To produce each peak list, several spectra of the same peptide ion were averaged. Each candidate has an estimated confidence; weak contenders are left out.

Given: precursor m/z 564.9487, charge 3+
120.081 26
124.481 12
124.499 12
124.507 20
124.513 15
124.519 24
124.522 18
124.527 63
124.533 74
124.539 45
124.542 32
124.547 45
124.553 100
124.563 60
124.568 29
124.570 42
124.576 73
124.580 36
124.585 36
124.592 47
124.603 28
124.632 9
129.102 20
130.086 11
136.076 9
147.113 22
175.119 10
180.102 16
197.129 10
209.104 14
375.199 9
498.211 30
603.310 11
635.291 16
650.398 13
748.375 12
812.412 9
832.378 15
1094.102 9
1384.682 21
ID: S(ph)RPTIIINDLDAER (confidence 0.60); else SRPT(ph)IIINDLDAER (confidence 0.25)
The fragments leave the site open.
Source protein: Regulator of nucleoside diphosphate kinase (rnk, P0AFW4)
Taxon: Escherichia coli
Fragment matches, assuming the first: 635.291 [b5] | 832.378 [y7] | 650.398 [b6-H3PO4] | 748.375 [b6] | 603.310 [y5] | 175.119 [y1] | 375.199 [y3]

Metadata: The sample was obtained from Escherichia coli. The method of fragmentation was HCD.